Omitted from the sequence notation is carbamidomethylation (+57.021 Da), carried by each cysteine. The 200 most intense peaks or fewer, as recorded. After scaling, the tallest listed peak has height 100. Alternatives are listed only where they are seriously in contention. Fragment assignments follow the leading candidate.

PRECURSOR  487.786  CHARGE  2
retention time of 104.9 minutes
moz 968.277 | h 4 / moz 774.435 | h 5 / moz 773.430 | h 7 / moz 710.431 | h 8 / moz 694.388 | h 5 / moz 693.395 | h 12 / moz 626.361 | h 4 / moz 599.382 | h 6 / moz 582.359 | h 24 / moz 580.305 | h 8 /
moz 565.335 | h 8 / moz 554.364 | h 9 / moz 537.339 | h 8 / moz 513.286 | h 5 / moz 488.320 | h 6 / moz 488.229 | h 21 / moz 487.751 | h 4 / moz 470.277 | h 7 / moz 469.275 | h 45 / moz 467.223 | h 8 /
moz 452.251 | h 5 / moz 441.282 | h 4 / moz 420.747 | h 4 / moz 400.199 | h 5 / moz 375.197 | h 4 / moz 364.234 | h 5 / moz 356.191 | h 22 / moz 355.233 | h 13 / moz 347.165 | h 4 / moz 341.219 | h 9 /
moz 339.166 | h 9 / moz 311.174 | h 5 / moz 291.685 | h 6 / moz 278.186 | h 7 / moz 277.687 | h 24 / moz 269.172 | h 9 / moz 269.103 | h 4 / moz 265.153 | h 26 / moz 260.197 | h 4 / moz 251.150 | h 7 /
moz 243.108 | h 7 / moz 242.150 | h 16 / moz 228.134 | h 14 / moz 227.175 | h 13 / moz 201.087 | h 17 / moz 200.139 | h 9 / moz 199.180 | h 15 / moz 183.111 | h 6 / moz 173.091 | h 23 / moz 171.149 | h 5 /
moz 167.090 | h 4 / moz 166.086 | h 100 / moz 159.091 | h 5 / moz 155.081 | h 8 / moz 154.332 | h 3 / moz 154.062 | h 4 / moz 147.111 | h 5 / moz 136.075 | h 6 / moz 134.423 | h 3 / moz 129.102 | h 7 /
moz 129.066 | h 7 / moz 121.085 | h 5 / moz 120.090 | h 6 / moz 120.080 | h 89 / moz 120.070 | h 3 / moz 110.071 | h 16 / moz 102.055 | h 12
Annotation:
120.080: immonium F
121.085: immonium F 13C
166.086: y1
167.090: y1 13C
199.180: a2
200.139: NI-CO internal
227.175: b2
228.134: NI internal
242.150: LQ internal
243.108: QN internal
265.153: y2
341.219: IQV internal
355.233: b3
356.191: LQN internal
441.282: a4
452.251: b4-NH3
469.275: b4
470.277: b4 13C
554.364: a5
565.335: b5-NH3
582.359: b5
693.395: b6-NH3
Ranking:
- ILQNIQVF (99%)
Modifications: none
Formula: C46H75N11O12
Theoretical neutral mass: 973.5597 Da
Intensity explained: 58%
Protein match: Aldo-keto reductase family 1 member A1 (AKR1A1, O70473)
Residues: 269-276
Organism: Cricetulus griseus
Termini: one end was not made by the enzyme
Order not shown by the fragments: none

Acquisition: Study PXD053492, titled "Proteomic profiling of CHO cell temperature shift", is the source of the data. The sample was sourced from Cricetulus griseus. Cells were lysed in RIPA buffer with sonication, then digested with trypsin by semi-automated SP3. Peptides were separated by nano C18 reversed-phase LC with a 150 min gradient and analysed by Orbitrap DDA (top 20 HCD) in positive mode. The sample: strain: CHO-K1 (monoclonal antibody producing); material: cells; medium: SFM-II; treatment: temperature shift to 31 °C. Proteolysis: trypsin. Acquisition: HCD on Orbitrap Eclipse.